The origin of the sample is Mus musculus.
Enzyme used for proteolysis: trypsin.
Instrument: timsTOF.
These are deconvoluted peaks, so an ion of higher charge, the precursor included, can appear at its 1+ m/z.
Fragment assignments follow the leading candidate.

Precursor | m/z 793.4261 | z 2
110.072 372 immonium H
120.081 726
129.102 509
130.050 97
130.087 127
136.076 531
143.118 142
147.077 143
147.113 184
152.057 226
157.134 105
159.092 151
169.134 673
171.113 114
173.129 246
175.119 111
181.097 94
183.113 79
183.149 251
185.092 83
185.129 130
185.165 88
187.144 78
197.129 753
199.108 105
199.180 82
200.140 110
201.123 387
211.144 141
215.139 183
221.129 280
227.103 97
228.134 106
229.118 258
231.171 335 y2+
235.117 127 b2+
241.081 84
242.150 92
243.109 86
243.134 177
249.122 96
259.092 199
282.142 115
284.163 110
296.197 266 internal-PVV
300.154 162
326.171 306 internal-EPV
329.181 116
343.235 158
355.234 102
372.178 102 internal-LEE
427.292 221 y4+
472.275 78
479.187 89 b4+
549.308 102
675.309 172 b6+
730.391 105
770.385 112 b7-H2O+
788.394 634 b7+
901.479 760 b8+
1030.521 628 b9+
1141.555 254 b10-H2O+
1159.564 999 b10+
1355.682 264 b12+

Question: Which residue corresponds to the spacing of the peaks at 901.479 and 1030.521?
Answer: The peaks are 129.042 apart, matching glutamate (E) with residue mass 129.043.

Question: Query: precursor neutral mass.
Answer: From (m/z − 1.00728) × 2 we get 1584.838 Da.

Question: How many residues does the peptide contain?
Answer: The peptide has 14 residues.

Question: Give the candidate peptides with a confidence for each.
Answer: HPDEPVLLEEPVVL, probability 99%